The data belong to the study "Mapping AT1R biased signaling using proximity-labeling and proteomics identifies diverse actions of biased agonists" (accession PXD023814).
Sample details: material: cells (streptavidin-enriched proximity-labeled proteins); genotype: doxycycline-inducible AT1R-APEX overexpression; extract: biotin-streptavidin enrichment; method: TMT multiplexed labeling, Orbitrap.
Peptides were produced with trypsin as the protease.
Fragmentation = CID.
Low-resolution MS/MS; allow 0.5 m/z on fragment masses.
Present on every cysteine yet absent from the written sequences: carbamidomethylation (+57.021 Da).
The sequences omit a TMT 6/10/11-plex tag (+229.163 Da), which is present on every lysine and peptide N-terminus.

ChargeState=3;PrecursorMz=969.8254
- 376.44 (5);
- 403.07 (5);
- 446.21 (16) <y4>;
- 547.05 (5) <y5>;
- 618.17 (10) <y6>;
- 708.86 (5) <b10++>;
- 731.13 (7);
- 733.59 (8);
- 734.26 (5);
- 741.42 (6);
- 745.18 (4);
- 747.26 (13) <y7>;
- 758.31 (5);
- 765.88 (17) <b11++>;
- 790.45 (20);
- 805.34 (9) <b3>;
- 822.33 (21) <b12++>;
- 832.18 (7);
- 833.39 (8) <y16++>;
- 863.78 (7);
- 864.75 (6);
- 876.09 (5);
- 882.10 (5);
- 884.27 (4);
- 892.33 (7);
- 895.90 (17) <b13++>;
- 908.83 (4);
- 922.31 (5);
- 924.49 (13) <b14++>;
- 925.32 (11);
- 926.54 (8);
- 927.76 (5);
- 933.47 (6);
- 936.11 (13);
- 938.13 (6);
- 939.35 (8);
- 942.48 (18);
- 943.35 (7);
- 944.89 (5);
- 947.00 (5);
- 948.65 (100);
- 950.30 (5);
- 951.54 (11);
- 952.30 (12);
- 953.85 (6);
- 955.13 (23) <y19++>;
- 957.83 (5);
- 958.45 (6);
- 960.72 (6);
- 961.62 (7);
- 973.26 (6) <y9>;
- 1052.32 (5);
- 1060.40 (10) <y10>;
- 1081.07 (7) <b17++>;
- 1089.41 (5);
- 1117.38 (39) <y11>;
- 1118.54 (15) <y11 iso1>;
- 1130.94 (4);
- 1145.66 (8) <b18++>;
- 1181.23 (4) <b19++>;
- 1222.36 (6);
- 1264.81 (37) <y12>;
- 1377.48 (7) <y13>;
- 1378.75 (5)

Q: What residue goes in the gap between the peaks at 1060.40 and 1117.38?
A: The gap equals 56.98 and corresponds to glycine (G), which has a residue mass of 57.02.

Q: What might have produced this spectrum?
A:
1. AM(+15.99)KPPGGESSNLFGSPEEATPSSR, firm, 98%

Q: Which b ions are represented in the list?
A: b3, b10, b11, b12, b13, b14, b17, b18 and b19.

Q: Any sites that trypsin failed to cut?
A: It has none.

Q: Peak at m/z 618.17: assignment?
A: The peak at m/z 618.17 is the ion y6, which here means the last 6 residues (ATPSSR), charge 1+.

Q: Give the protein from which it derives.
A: Jupiter microtubule associated homolog 2 (JPT2, Q9H910), residues 16 to 39.